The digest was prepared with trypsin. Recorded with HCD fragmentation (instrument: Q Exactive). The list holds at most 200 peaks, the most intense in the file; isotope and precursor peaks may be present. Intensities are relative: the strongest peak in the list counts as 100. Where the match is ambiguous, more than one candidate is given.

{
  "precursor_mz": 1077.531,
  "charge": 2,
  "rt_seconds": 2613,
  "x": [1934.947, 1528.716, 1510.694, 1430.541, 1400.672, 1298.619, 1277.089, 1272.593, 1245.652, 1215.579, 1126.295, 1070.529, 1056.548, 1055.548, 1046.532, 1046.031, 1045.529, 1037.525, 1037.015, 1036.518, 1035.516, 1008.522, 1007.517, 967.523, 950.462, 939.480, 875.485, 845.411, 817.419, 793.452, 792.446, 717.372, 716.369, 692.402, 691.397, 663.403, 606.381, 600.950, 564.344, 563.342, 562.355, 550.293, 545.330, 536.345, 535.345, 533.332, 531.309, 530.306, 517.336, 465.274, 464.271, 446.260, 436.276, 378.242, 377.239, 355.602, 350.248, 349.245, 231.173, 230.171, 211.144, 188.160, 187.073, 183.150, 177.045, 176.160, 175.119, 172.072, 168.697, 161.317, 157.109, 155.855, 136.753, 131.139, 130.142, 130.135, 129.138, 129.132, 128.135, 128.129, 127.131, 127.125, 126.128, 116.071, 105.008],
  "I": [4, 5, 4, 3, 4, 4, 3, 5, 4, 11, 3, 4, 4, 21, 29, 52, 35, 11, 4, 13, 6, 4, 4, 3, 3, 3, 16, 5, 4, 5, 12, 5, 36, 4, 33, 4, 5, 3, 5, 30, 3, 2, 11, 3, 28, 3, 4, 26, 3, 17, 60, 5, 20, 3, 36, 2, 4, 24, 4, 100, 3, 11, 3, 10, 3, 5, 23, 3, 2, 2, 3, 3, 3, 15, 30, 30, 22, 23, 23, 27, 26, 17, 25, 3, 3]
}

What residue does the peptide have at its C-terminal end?
R, arginine.

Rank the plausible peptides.
* (+229.16)-FSVQTM(+15.99)C(+57.02)PIEGEGNIAR: 99%

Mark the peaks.
m/z 230.171: cleaved tag
m/z 464.271: b2
m/z 1046.031: prec-CH4SO^2+ 13C
m/z 377.239: b1
m/z 716.369: y7
m/z 1045.529: prec-CH4SO^2+
m/z 691.397: b4
m/z 130.135: reporter
m/z 130.142: reporter
m/z 563.342: b3
m/z 1046.532: prec-CH4SO^2+ 13C2
m/z 535.345: a3
m/z 128.129: reporter
m/z 530.306: y5
m/z 127.131: reporter
m/z 126.128: reporter
m/z 349.245: a1
m/z 175.119: y1
m/z 128.135: reporter
m/z 129.132: reporter
m/z 129.138: reporter
m/z 1055.548: y10
m/z 436.276: a2
m/z 127.125: reporter
m/z 465.274: b2 13C
m/z 875.485: b6-CH4SO
m/z 131.139: reporter
m/z 792.446: b5
m/z 545.330: b3-H2O
m/z 1215.579: y11
m/z 183.150: int PI-CO
m/z 1035.516: b7-CH4SO
m/z 845.411: y8
m/z 793.452: b5 13C
m/z 564.344: b3 13C
m/z 446.260: b2-H2O
m/z 717.372: y7 13C
m/z 531.309: y5 13C
m/z 350.248: a1 13C
m/z 1245.652: b9-CH4SO
m/z 1298.619: y12-CH4SO
m/z 692.402: b4 13C
m/z 231.173: cleaved tag 13C
m/z 663.403: a4
m/z 1056.548: y10 13C
m/z 378.242: b1 13C
m/z 939.480: b6
m/z 536.345: a3 13C
m/z 157.109: y1-H2O
m/z 211.144: int PI
m/z 172.072: int GN
m/z 187.073: int EG

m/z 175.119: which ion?
What appears at m/z 175.119 is y1, namely the last residue (R), charge 1+.